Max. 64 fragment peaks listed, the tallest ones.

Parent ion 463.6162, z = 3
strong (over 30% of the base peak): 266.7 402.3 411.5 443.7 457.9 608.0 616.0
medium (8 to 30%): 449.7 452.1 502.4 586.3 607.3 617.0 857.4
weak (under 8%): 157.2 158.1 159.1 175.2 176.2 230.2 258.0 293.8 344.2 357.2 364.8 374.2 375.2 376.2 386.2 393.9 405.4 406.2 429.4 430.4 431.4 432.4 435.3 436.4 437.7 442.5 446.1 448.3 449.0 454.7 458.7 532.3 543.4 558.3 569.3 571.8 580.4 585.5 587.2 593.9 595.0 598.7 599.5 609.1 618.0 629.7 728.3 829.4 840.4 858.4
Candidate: (tmt)-RAEAAEK(tmt)R (fairly confident)
Calculated monoisotopic mass: 1387.8301 Da
Precursor neutral mass: 1387.827 Da
Residues the ladder does not order: A2-E3, A4-E6
Peak identities: 175.2 [y1]; 266.7 [y2^2+]; 293.8 [b3^2+]; 386.2 [b1]; 402.3 [y5^2+]; 457.9 [prec-H2O^3+]; 502.4 [y7^2+]; 532.3 [y2]; 569.3 [b3-NH3]; 586.3 [b3]; 587.2 [b3 isotope]; 608.0 [b7^2+]; 857.4 [b6]; 858.4 [b6 isotope]

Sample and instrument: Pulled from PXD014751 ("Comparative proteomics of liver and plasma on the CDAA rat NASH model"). The sample is from Rattus norvegicus. Recorded for this sample: strain: Han Wistar (RjHan:WI); time: 12 weeks on diet; diet: CDAA and CSAA animals mixed in one TMT plex. Cleavage enzyme: trypsin. MS instrument: Orbitrap Fusion Lumos | fragmentation: CID. Expect fragment mass errors of up to 0.5 m/z.